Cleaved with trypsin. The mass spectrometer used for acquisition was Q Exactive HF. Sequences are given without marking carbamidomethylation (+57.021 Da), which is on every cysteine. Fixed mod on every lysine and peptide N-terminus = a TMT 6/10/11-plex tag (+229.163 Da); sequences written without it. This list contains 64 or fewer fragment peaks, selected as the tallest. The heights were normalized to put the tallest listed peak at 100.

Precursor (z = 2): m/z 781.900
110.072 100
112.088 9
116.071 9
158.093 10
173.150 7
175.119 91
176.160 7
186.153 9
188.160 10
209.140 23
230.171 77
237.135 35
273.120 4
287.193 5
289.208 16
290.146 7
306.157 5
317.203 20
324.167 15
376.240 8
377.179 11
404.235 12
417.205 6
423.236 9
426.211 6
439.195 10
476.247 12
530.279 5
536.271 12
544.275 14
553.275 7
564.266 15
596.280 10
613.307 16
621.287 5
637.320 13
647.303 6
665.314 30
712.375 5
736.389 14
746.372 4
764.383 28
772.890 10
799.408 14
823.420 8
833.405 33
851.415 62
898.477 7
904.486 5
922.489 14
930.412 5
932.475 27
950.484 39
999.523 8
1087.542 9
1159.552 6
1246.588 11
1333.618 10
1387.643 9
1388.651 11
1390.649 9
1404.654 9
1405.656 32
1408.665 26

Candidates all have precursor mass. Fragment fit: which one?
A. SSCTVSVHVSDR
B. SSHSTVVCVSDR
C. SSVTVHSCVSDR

Best fit: A

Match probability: 99%
Labelled peaks: y1 175.12; y2 290.15; y3 377.18; y4 476.25; y5 613.31; y6 712.38; y7 799.41; y8 898.48; y9 999.52; y10 1159.55; y11 1246.59; b1 317.20; b2 404.24; b3 564.27; b4 665.31; b5 764.38; b6 851.42; b7 950.48; b8 1087.54; b8^2 544.28; b10^2 637.32; y1-17 158.09; y2-17 273.12; y5-17 596.28; b4-18 647.30; b5-18 746.37; b6-18 833.41; b7-18 932.48; a1 289.21; a2 376.24; a3 536.27; a5 736.39; a6 823.42; a7 922.49; p-18^2 772.89; VH-28 internal 209.14; VH internal 237.14; SVH-18 internal 306.16; SVH internal 324.17; VSVH internal 423.24; HVSD internal 439.20; immonium H 110.07; immonium R-17 112.09; intact tag 230.17